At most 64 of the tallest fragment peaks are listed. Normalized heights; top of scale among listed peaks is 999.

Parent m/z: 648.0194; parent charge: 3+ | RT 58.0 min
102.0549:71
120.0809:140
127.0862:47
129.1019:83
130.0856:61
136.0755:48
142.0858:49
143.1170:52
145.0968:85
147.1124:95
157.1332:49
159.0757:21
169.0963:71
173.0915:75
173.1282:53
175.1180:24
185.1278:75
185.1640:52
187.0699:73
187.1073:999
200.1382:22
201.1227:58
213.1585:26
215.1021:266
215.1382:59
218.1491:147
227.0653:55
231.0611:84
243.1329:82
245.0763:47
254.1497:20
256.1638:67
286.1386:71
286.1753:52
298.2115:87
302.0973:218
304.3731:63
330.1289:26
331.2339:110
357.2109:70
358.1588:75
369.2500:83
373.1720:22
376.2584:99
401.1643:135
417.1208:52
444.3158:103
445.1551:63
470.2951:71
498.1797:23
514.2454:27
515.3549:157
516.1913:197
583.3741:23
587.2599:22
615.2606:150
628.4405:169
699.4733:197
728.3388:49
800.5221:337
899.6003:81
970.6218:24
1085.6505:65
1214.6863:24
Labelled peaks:
- y1 +K, 147.11
- y2 +A, 218.15
- y3 +L, 331.23
- y4 +L, 444.32
- y5 +A, 515.35
- y6 +L, 628.44
- y7 +A, 699.47
- y8 +T, 800.52
- y9 +V, 899.60
- y10 +A, 970.62
- y11 +D, 1085.65
- y12 +E, 1214.69
- b2 +DV, 215.10
- b3 +D, 330.13
- b4 +D, 445.16
- b5 +A, 516.19
- b6 +V, 615.26
- b7 +L, 728.34
- y1-H2O, 129.10
- y1-NH3, 130.09
- y2-H2O, 200.14
- y2-NH3, 201.12
- b5-H2O, 498.18
- a2, 187.11
- internal TA-CO, 145.10
- internal AL-CO, 157.13
- internal DA-CO, 159.08
- internal TA, 173.09
- internal AL, 185.13
- internal VL-CO, 185.16
- internal DA, 187.07
- internal VL, 213.16
- internal LE-CO, 215.14
- internal ED-H2O, 227.07
- internal DD, 231.06
- internal LE, 243.13
- internal ED, 245.08
- internal ALA, 256.16
- internal DAV, 286.14
- internal TAL, 286.18
- internal LAL, 298.21
- internal DDA, 302.10
- internal TALA, 357.21
- internal LED, 358.16
- internal ALAL, 369.25
- internal VDDA, 401.16
- imm E, 102.05
Putative IDs:
1. DVDDAVLEDAVTALALLAK, confident, 99%
Mods: none
Formula: C85H144N20O31
Monoisotopic mass: 1941.0306 Da
Bond coverage: 17 of 18
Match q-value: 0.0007
Residues whose order the peaks leave open: D1-V2

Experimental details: Sample species: Prorocentrum donghaiense. Sample details: material: cells (field phytoplankton); setting: coastal sea, dinoflagellate bloom area; extract: tryptic peptides, high-pH reversed-phase fraction. Protease used: trypsin. Precursors were fragmented using HCD; instrument: Q Exactive HF.